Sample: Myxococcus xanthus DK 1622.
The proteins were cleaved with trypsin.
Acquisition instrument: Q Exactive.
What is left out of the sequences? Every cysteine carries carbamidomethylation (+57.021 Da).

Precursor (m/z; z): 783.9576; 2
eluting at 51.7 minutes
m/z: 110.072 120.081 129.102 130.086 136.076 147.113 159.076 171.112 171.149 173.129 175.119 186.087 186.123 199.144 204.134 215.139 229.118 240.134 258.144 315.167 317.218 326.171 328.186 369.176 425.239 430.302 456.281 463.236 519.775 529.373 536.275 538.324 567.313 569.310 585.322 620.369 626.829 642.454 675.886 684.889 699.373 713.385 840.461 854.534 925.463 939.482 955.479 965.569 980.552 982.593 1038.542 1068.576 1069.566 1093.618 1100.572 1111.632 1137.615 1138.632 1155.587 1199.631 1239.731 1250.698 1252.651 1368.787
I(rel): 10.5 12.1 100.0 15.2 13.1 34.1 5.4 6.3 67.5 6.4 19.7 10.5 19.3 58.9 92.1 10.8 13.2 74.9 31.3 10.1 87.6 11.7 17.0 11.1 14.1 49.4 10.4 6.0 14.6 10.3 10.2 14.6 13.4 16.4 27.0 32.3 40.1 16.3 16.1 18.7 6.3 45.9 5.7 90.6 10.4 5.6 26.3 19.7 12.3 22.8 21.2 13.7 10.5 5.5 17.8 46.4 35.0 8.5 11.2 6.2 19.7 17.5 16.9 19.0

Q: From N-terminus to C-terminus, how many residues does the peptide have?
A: It contains 14 residues.

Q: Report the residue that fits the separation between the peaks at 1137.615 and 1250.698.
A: The difference is 113.083, which corresponds to leucine or isoleucine (L/I), residue mass 113.084.

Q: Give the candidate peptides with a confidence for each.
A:
1. VVEKEQPDLVILGK, firm

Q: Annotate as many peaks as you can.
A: 147.113 -> y1 +K; 204.134 -> y2 +G; 317.218 -> y3 +L; 430.302 -> y4 +I; 529.373 -> y5 +V; 642.454 -> y6 +L; 854.534 -> y8 +PD; 982.593 -> y9 +Q; 1111.632 -> y10 +E; 1239.731 -> y11 +K; 620.369 -> y11^2; 684.889 -> y12^2 +E; 199.144 -> b2 +VV; 328.186 -> b3 +E; 456.281 -> b4 +K; 585.322 -> b5 +E; 713.385 -> b6 +Q; 925.463 -> b8 +PD; 463.236 -> b8^2; 1038.542 -> b9 +L; 519.775 -> b9^2; 1137.615 -> b10 +V; 569.310 -> b10^2; 1250.698 -> b11 +I; 129.102 -> y1-18; 130.086 -> y1-17; 186.123 -> y2-18; 965.569 -> y9-17; 1093.618 -> y10-18; 675.886 -> y12-18^2; 567.313 -> b5-18; 171.149 -> a2; 171.112 -> internal LG; 229.118 -> internal VE; 240.134 -> internal EK-18; 258.144 -> internal EK; 326.171 -> internal PDL; 425.239 -> internal PDLV; 538.324 -> internal PDLVI